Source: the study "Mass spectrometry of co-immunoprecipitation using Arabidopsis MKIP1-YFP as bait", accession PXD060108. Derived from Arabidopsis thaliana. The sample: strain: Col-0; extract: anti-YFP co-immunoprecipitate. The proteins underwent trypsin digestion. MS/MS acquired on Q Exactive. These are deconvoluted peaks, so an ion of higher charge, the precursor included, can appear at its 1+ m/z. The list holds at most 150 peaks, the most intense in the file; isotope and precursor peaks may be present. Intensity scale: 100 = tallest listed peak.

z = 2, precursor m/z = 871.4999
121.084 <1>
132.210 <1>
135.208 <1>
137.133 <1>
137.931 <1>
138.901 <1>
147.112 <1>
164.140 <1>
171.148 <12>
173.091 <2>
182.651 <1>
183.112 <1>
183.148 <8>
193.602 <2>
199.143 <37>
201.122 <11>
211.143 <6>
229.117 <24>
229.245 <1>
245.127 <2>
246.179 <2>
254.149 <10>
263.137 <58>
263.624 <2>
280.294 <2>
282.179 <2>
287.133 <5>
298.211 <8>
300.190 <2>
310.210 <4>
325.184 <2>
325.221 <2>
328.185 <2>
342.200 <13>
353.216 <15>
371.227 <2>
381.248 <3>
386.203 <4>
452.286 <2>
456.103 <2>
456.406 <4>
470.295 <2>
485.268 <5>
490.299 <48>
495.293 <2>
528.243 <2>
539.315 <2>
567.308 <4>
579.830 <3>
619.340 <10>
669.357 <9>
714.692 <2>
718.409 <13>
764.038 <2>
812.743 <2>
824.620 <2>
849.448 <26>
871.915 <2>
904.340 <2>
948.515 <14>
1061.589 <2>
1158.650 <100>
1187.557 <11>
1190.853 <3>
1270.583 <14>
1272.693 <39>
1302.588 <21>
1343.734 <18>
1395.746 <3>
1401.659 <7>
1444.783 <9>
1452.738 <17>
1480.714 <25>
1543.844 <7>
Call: VVVTANPIVMVEPFVK, probability 99%
Mass error: +0.2 ppm
Share of listed intensity explained: 64%
Protein's organism: Arabidopsis thaliana
What each peak is: {"1158.65": "y10", "490.30": "y4", "1272.69": "y11", "199.14": "b2", "849.45": "y7", "229.12": "internal VE", "1343.73": "y12", "948.52": "y8", "718.41": "y6", "171.15": "a2", "201.12": "internal VT", "619.34": "y5", "1444.78": "y13", "669.36": "internal PIVMVE", "298.21": "b3", "183.15": "internal PI-CO", "1543.84": "y14", "211.14": "internal PI", "287.13": "internal TAN", "567.31": "b6-NH3", "386.20": "internal VTAN", "310.21": "internal PIV", "579.83": "y10++", "381.25": "b4-H2O", "1061.59": "y9", "173.09": "internal TA", "452.29": "b5-H2O", "325.18": "internal NPI", "470.30": "b5", "371.23": "internal VVTA", "300.19": "internal VVT", "282.18": "internal VVT-H2O", "245.13": "internal PF", "246.18": "y2", "183.11": "internal VT-H2O", "147.11": "y1"}